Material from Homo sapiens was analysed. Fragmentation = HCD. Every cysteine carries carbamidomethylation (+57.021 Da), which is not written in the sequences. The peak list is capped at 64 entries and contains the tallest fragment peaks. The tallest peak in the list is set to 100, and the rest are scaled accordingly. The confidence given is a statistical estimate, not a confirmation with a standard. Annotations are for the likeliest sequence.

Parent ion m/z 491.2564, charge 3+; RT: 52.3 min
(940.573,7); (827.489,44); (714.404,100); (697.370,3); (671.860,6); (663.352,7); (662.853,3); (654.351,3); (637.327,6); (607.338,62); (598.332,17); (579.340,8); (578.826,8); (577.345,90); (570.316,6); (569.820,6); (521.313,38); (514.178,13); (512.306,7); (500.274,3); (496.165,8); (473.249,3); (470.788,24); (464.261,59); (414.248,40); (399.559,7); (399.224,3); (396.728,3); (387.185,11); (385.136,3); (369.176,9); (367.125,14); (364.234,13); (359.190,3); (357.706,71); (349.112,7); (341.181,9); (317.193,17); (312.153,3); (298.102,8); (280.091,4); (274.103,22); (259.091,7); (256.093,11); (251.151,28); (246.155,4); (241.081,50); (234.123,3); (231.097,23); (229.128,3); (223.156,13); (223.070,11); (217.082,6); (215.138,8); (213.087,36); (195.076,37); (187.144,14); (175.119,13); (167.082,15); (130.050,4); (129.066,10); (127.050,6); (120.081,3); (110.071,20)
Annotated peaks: 175.119 [y1] | 246.155 [y2] | 317.193 [y3] | 464.261 [y4] | 577.345 [y5] | 714.404 [y6] | 357.706 [y6++] | 827.489 [y7] | 414.248 [y7++] | 940.573 [y8] | 470.788 [y8++] | 521.313 [y9++] | 578.826 [y10++] | 607.338 [y11++] | 671.860 [y12++] | 259.091 [b2] | 229.128 [y2-NH3] | 697.370 [y6-NH3] | 512.306 [y9-H2O++] | 569.820 [y10-H2O++] | 570.316 [y10-NH3++] | 598.332 [y11-H2O++] | 662.853 [y12-H2O++] | 663.352 [y12-NH3++] | 241.081 [b2-H2O] | 298.102 [b3-H2O] | 514.178 [b5-H2O] | 231.097 [a2] | 187.144 [int. TL-CO] | 215.138 [int. TL] | 217.082 [int. DT] | 223.156 [int. LH-CO] | 251.151 [int. LH] | 256.093 [int. GDT-H2O] | 274.103 [int. GDT] | 364.234 [int. LLH] | 387.185 [int. GDTL] | 110.071 [imm. H] | 120.081 [imm. F]
What it could be:
1. EEGDTLLHLFAAR | 99%
Chemical formula: C65H102N18O21 | Error: +0.5 ppm | Matched intensity: 80% | Cleavages seen: 12 of 12 | Protein's organism: Homo sapiens | Residues whose order the peaks leave open: none